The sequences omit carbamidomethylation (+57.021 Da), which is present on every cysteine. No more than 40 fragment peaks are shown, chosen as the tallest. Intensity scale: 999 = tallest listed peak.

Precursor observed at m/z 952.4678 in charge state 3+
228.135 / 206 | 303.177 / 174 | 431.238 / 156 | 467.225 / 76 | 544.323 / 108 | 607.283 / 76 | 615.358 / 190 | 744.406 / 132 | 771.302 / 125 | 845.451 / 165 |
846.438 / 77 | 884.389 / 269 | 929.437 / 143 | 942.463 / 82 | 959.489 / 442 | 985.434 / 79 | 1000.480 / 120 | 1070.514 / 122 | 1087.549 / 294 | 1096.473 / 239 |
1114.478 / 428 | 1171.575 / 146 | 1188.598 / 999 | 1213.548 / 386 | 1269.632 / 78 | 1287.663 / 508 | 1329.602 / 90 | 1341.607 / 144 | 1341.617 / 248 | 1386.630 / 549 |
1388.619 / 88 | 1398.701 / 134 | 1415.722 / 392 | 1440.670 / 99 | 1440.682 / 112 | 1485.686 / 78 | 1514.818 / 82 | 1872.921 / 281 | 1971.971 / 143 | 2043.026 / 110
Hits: {"AW[Dioxidation]HESQITEVQVQVTQNTEALQGAR": "80%"}
Precursor neutral mass: 2854.382 Da
Peak labels: 1188.598 y11, 1287.663 y12, 959.489 y9, 1114.478 b9, 1415.722 y13, 1213.548 b10, 1087.549 y10, 884.389 b7, 1096.473 b9-H2O, 228.135 int VQ, 615.358 y6, 303.177 y3, 845.451 y8, 431.238 y4, 1171.575 y11-NH3, 1341.607 b11, 1398.701 y13-NH3, 744.406 y7, 771.302 b6, 1070.514 y10-NH3, 544.323 y5, 1440.670 b12, 942.463 y9-NH3, 985.434 b8, 607.283 b10^2+

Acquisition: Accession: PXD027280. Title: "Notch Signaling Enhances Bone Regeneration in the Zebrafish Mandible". organism=Danio rerio. Experimental condition: material: regenerating mandible tissue. Enzymatic digestion was performed using trypsin. Acquisition was done on Q Exactive HF. The software merged each recognised isotope cluster into one peak at charge 1.